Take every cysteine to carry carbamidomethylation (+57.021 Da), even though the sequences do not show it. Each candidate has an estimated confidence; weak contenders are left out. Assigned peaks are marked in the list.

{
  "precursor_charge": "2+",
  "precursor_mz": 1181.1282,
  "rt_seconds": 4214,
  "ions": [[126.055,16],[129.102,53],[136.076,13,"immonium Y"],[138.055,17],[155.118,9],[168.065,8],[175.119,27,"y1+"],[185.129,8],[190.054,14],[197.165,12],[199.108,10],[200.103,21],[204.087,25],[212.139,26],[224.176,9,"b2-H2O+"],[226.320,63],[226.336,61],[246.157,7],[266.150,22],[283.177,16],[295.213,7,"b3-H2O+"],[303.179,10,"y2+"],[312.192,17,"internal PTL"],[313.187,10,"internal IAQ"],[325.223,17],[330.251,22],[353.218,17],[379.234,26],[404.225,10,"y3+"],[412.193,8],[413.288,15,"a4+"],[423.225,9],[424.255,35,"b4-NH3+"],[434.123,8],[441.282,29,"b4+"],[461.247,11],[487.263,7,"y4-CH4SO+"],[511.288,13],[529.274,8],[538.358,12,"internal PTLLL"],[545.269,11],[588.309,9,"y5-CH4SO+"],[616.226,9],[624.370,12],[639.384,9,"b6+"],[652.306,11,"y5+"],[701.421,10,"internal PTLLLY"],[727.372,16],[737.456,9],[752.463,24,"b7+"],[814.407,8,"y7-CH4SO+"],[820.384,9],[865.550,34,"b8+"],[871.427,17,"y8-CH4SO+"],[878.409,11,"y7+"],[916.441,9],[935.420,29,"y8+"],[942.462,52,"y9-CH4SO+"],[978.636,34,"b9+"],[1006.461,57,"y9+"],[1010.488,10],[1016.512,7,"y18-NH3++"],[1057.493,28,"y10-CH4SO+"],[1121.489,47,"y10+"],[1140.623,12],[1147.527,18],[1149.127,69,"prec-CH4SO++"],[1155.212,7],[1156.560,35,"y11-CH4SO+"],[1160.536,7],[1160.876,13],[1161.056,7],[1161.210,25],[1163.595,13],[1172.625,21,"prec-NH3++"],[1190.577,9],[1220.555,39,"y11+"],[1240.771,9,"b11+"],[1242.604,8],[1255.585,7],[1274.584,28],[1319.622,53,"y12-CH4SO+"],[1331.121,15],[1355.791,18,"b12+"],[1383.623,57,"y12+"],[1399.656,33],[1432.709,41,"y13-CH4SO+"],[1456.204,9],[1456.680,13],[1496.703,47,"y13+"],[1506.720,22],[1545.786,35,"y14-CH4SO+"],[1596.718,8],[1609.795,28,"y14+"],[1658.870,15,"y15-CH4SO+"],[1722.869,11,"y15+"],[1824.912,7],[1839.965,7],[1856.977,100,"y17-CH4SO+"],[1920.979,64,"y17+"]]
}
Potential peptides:
1. KIAQPTLLLYVDAGPETM[+15.9949]TQR 99%
Formula: C104H173N27O33S
Calculated mass: 2360.2410 Da
Explained intensity: 58%
Bonds covered: 14 of 20
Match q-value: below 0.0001
Observed mass: 2360.242 Da

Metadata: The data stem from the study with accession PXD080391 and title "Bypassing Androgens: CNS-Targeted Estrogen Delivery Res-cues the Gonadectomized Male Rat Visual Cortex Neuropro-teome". Derived from Rattus norvegicus. Experimental condition: strain: Brown Norway; material: visual cortex; treatment: orchiectomy. Proteins were subjected to digestion with trypsin. Spectra were acquired on Orbitrap Exploris 480.